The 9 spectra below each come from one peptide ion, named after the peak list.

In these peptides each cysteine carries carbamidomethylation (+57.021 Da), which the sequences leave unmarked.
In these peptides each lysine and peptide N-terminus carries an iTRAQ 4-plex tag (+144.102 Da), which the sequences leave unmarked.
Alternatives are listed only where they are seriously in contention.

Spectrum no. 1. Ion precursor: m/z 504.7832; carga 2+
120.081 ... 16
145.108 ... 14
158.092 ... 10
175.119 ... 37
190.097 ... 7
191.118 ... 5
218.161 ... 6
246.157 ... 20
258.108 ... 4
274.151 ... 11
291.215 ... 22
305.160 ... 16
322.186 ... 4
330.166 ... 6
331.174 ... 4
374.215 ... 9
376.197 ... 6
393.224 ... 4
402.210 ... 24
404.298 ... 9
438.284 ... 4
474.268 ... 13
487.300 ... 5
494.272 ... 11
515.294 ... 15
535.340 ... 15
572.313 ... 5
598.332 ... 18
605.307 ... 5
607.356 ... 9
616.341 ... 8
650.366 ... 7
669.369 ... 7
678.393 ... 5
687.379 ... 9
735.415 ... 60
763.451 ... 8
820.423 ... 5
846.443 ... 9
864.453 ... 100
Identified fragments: 120.081 -> imm(F); 145.108 -> cleaved tag; 158.092 -> y1-NH3; 175.119 -> y1; 246.157 -> a1; 274.151 -> b1; 305.160 -> y2-NH3; 322.186 -> y2; 331.174 -> b2; 374.215 -> a3; 376.197 -> y3-NH3; 393.224 -> y3; 402.210 -> b3; 487.300 -> a4; 494.272 -> y4; 515.294 -> b4; 598.332 -> b5-H2O; 607.356 -> y5; 616.341 -> b5; 669.369 -> b6-H2O; 678.393 -> y6; 687.379 -> b6; 735.415 -> y7
Sequences that fit:
1. EGALTAFR [near certain]
Mods: only the fixed ones
Neutral mass: 1007.552 Da

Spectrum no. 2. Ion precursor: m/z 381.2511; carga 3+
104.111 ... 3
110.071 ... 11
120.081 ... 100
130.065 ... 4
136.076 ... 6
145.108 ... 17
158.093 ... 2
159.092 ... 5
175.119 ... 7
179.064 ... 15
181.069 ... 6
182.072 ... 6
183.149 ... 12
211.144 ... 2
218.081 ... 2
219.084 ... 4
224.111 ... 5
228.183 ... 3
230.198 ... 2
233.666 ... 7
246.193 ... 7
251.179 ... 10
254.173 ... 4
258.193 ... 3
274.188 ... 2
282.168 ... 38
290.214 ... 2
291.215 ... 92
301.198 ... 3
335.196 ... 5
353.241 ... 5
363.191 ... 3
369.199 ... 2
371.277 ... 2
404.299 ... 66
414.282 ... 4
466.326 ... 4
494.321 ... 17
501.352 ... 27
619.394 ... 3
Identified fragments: 110.071 -> imm(H); 120.081 -> imm(F); 145.108 -> cleaved tag; 183.149 -> int PL-CO; 211.144 -> int PL; 251.179 -> y3 2+; 254.173 -> a1; 274.188 -> y1-NH3; 282.168 -> b1; 291.215 -> y1; 353.241 -> a2; 404.299 -> y2; 466.326 -> a3; 494.321 -> b3; 501.352 -> y3
Sequences that fit:
1. HVLFPLK [very likely]
Mods: only the fixed ones
Neutral mass: 1140.731 Da

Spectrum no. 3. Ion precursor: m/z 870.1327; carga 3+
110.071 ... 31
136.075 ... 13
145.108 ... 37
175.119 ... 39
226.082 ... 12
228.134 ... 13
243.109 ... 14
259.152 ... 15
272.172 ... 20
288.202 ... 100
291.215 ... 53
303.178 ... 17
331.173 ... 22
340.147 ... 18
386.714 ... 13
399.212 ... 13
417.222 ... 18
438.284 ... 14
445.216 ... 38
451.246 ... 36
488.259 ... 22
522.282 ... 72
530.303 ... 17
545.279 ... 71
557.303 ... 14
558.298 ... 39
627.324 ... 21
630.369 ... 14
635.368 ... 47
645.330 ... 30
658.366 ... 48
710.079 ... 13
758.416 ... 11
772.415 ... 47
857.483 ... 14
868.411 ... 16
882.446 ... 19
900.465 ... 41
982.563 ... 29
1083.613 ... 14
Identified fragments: 110.071 -> imm(H); 145.108 -> cleaved tag; 228.134 -> int LN; 243.109 -> int NQ; 259.152 -> b1; 291.215 -> y1; 386.714 -> y5 2+; 399.212 -> b3-H2O; 417.222 -> b3; 451.246 -> y2; 488.259 -> b4; 522.282 -> y3; 545.279 -> b5; 630.369 -> a6; 635.368 -> y4; 658.366 -> b6; 772.415 -> b7; 882.446 -> b8-H2O; 900.465 -> b8; 982.563 -> y7; 1083.613 -> y8
Sequences that fit:
1. NASAGLNQVNNQGLTPLHLACK [near certain]
Mods: only the fixed ones
Neutral mass: 2607.376 Da

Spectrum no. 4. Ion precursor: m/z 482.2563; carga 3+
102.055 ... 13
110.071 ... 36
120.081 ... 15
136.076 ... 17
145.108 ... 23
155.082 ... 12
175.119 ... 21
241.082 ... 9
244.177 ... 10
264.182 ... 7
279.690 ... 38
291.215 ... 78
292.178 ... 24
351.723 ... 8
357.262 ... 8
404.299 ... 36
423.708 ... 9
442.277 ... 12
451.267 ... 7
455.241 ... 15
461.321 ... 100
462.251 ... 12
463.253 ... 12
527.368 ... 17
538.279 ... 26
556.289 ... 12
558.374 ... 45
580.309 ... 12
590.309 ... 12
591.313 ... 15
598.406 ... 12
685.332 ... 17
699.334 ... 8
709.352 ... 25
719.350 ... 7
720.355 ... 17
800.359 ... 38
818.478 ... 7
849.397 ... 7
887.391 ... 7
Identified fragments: 102.055 -> imm(E); 120.081 -> imm(F); 136.076 -> imm(Y); 145.108 -> cleaved tag; 155.082 -> int PG; 264.182 -> a1; 279.690 -> y4 2+; 291.215 -> y1; 292.178 -> b1; 404.299 -> y2; 455.241 -> b2; 461.321 -> y3; 538.279 -> b3-H2O; 556.289 -> b3; 558.374 -> y4; 685.332 -> b4; 800.359 -> b5; 887.391 -> b6
Sequences that fit:
1. FYTEDSPGLK [near certain]
Mods: only the fixed ones
Neutral mass: 1443.747 Da

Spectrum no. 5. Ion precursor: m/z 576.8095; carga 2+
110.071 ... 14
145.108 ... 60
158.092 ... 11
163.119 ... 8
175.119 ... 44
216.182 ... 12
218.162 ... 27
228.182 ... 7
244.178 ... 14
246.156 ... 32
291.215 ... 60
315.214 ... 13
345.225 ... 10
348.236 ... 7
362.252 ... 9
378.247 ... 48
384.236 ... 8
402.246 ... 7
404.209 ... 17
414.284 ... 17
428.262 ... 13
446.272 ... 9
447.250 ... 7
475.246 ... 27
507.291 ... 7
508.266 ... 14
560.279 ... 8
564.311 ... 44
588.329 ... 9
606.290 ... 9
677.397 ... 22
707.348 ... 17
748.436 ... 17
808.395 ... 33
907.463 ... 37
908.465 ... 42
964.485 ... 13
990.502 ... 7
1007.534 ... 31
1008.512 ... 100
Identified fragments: 145.108 -> cleaved tag; 158.092 -> y1-NH3; 175.119 -> y1; 218.162 -> a1; 246.156 -> b1; 345.225 -> b2; 428.262 -> b3-H2O; 446.272 -> b3; 560.279 -> y4; 707.348 -> y5; 808.395 -> y6; 907.463 -> y7; 908.465 -> y7 iso1
Sequences that fit:
1. TVTFQQER [near certain]
Mods: only the fixed ones
Neutral mass: 1151.604 Da

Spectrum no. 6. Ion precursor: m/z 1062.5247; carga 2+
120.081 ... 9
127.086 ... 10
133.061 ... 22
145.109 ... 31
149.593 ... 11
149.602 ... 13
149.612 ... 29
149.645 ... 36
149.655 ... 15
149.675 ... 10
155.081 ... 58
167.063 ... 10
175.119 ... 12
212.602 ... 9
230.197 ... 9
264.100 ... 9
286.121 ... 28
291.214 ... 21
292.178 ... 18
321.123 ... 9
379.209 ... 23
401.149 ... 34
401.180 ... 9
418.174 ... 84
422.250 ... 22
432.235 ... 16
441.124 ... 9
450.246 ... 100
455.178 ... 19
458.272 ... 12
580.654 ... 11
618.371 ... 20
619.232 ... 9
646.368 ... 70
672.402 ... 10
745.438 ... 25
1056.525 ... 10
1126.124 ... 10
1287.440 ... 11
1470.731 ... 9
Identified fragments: 120.081 -> imm(F); 127.086 -> int GP-CO; 133.061 -> y1; 145.109 -> cleaved tag; 155.081 -> int GP; 264.100 -> y2; 286.121 -> int PGM; 292.178 -> b1; 321.123 -> y3; 379.209 -> b2; 401.149 -> y4-NH3; 418.174 -> y4; 422.250 -> a3; 432.235 -> b3-H2O; 450.246 -> b3; 618.371 -> a5; 646.368 -> b5; 745.438 -> b6
Sequences that fit:
1. FSAPVVPSSFNFGGPAPGMN [very likely]
Mods: only the fixed ones
Neutral mass: 2123.035 Da

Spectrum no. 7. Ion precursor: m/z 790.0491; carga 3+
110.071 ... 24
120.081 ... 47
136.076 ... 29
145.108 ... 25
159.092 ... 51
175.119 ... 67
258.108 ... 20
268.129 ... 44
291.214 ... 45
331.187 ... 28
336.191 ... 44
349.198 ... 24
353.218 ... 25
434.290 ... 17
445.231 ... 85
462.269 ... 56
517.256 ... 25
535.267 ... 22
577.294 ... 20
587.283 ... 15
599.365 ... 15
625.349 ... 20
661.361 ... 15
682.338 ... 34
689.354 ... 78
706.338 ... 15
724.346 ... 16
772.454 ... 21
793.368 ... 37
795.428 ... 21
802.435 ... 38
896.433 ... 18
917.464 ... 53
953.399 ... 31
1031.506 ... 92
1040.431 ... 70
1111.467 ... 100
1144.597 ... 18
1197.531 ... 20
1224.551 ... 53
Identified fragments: 120.081 -> imm(F); 145.108 -> cleaved tag; 159.092 -> imm(W); 175.119 -> y1; 331.187 -> b1; 445.231 -> b2; 462.269 -> y4; 577.294 -> y5; 587.283 -> int PFIDN; 661.361 -> a4; 689.354 -> b4; 706.338 -> y6; 793.368 -> y7; 802.435 -> b5; 917.464 -> b6; 953.399 -> y8; 1031.506 -> b7; 1040.431 -> y9; 1111.467 -> y10; 1144.597 -> b8; 1224.551 -> y11
Sequences that fit:
1. WNPFIDNIIASCSEDTSVR [near certain]
Mods: only the fixed ones
Neutral mass: 2367.125 Da

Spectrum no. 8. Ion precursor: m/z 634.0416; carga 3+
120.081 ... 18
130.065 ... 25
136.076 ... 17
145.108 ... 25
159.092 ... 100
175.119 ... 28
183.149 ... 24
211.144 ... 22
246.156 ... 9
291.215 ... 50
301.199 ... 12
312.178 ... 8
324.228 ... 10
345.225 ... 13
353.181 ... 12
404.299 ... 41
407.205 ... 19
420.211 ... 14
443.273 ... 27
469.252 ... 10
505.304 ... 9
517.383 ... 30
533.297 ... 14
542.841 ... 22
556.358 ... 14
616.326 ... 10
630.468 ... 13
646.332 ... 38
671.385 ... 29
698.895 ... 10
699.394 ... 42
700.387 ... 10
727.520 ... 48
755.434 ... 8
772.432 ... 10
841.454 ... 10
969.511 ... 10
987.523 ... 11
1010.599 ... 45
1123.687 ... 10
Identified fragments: 145.108 -> cleaved tag; 159.092 -> imm(W); 183.149 -> int PL-CO; 211.144 -> int PL; 291.215 -> y1; 324.228 -> int PLL; 404.299 -> y2; 443.273 -> b3; 517.383 -> y3; 556.358 -> b4; 630.468 -> y4; 671.385 -> b5; 727.520 -> y5; 772.432 -> b6; 841.454 -> b7-H2O; 969.511 -> b8-H2O; 987.523 -> b8
Sequences that fit:
1. VAQLDTSQWPLLLK [near certain]
Mods: only the fixed ones
Neutral mass: 1899.103 Da

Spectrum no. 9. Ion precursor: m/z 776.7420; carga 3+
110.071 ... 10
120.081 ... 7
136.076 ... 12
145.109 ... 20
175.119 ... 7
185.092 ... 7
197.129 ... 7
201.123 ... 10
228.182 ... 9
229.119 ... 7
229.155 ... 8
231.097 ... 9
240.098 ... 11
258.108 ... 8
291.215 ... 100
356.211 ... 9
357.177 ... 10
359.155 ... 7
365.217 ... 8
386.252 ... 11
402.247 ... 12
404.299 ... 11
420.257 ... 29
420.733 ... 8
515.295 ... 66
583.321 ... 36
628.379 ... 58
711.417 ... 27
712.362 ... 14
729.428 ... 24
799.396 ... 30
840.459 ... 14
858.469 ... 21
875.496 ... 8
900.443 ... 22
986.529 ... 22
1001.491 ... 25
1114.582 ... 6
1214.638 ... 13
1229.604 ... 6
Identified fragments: 136.076 -> imm(Y); 145.109 -> cleaved tag; 201.123 -> int LD-CO; 229.119 -> int LD; 231.097 -> int TE; 240.098 -> int QE-H2O; 258.108 -> int QE; 291.215 -> y1; 357.177 -> int QLD; 359.155 -> int TEQ; 386.252 -> b2; 402.247 -> y2-H2O; 420.257 -> y2; 515.295 -> b3; 583.321 -> y3; 628.379 -> b4; 711.417 -> b5-H2O; 712.362 -> y4; 729.428 -> b5; 799.396 -> y5; 840.459 -> b6-H2O; 858.469 -> b6; 900.443 -> y6; 986.529 -> b7; 1001.491 -> y7; 1114.582 -> y8; 1214.638 -> b9; 1229.604 -> y9
Sequences that fit:
1. IQEITEQLDITTSEYEK [near certain]
Mods: only the fixed ones
Neutral mass: 2327.204 Da

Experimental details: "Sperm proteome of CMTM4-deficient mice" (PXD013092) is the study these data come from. Taxon: Mus musculus. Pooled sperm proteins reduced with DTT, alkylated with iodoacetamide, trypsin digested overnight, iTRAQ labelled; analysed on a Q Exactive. Recorded for this sample: material: sperm; itraq mix: Cmtm4 knockout and wild type. The sample was digested using trypsin. Measured on Q Exactive.